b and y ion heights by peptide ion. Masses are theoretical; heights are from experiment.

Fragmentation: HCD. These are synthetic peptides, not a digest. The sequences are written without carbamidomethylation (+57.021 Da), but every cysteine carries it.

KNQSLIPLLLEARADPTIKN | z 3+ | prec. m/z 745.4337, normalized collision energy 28
131.081 21 y2++
133.061 402 y1
243.145 40 b2
261.156 416 y2
371.204 48 b3
374.240 78 y3
391.232 33 b7++
493.275 27 y9++
571.320 110 b5
572.340 493 y5
684.404 244 b6
775.949 183 y14++
831.981 999 b15++
832.491 760 y15++
894.541 54 b8
931.031 355 b17++
932.549 86 y17++
987.573 683 b18++
996.578 107 y18++
1053.599 85 y19++

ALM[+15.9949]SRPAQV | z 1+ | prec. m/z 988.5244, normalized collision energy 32
185.128 109 b2
246.145 210 y2
332.164 258 b3
414.235 999 y4
570.336 305 y5
575.297 510 b5
657.368 344 y6

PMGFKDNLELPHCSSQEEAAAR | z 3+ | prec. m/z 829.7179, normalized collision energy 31
175.119 248 y1
229.101 185 b2
246.156 63 y2
286.122 175 b3
388.230 147 y4
433.190 152 b4
516.745 64 b9++
623.267 384 y11++
646.315 95 y6
671.794 999 y12++
676.312 97 b6
690.342 142 b12++
728.336 263 y13++
774.374 76 y7
790.355 68 b7
792.857 113 y14++
849.399 94 y15++
861.406 146 y8
903.439 98 b8
948.438 520 y9
963.934 205 y17++
1027.982 212 y18++
1032.482 220 b9
1101.516 91 y19++
1108.469 656 y10
1121.499 91 b20++
1130.027 304 y20++
1145.566 293 b10
1195.547 82 y21++
1245.528 152 y11
1342.580 651 y12